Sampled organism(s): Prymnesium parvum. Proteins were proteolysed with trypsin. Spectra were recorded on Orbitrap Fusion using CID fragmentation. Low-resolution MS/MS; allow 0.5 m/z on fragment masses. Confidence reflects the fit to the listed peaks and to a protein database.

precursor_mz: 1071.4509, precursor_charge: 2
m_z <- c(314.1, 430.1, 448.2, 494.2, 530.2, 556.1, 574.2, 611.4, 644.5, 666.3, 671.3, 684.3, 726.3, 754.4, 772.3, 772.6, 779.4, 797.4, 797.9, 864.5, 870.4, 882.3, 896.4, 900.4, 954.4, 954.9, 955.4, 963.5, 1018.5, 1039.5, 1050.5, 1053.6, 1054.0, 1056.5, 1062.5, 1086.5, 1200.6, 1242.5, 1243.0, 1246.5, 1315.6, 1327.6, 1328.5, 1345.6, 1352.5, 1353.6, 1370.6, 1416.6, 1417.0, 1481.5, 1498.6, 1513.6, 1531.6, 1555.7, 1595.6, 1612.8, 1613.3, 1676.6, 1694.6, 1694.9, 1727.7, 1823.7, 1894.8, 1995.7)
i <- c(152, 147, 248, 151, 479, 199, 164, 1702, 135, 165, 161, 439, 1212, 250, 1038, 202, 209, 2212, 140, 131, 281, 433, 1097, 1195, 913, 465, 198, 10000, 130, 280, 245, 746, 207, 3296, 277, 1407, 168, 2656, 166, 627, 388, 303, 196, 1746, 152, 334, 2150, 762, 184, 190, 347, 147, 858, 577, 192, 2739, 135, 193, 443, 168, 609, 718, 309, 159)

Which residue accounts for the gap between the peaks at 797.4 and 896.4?
It works out to 99.0, which fits valine (V) (residue mass 99.1).

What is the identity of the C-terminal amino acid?
The residue is lysine (K).

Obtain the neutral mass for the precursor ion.
That works out to 2140.887 Da: (m/z − 1.00728) × 2.

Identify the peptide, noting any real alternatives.
TDPTDGGQQWC[+57.0215]VADYEATK
Probability: 0.99

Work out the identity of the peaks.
{"448.2": "y4", "611.4": "y5", "726.3": "y6", "797.4": "y7", "896.4": "y8", "1056.5": "y9", "1242.5": "y10", "1370.6": "y11", "1498.6": "y12", "1555.7": "y13", "1612.8": "y14", "1727.7": "y15", "963.5": "y17(2+)", "314.1": "b3", "530.2": "b5", "772.3": "b8", "900.4": "b9", "1086.5": "b10", "1246.5": "b11", "1345.6": "b12", "1416.6": "b13", "1531.6": "b14", "1694.6": "b15", "1823.7": "b16", "1894.8": "b17", "779.4": "y7-H2O", "1039.5": "y9-NH3", "1353.6": "y11-NH3", "954.4": "y17-H2O(2+)", "754.4": "b8-H2O", "882.3": "b9-H2O", "1327.6": "b12-H2O", "1513.6": "b14-H2O", "1062.5": "prec-H2O(2+)"}

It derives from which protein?
Plasma membrane ATPase (AB1Y20_014485, A0AB34IDV0), residues 434 to 452.

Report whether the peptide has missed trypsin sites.
Zero.

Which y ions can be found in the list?
y4, y5, y6, y7, y8, y9, y10, y11, y12, y13, y14, y15 and y17.

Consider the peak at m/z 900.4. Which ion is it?
The signal at m/z 900.4 corresponds to b9, namely the first 9 residues (TDPTDGGQQ), charge 1+.